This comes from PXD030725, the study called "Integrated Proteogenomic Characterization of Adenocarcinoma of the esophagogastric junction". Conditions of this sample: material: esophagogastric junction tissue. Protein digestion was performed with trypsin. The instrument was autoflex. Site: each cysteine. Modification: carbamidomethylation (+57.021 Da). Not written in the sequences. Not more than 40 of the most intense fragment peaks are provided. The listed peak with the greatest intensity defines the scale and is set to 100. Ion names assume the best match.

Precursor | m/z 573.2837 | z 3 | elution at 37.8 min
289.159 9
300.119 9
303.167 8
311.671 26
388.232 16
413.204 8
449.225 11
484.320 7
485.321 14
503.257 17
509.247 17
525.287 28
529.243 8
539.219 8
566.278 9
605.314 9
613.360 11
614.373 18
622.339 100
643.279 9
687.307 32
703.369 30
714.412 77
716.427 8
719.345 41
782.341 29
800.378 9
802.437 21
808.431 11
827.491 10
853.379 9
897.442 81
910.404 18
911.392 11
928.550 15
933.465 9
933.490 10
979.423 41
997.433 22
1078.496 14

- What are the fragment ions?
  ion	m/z
y2 +NR	289.159
y3 +V	388.232
y4 +H	525.287
y5 +P	622.339
y5++	311.671
y7 +SV	808.431
b4	509.247
b5 +G	566.278
b7 +TD	782.341
b8 +A	853.379
b9 +G	910.404
b10 +S	997.433
b10-H2O	979.423
b11-H2O	1078.496

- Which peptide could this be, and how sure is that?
  [-17.0265]-QLFHGTDAGSVPHVNR
Probability correct: 0.99
Runners-up: none
Probably co-isolated: DTTLTEPVIR, 2+, precursor 572.81. Ions: y4 484.320, y5 613.360, y6 714.412, y7 827.491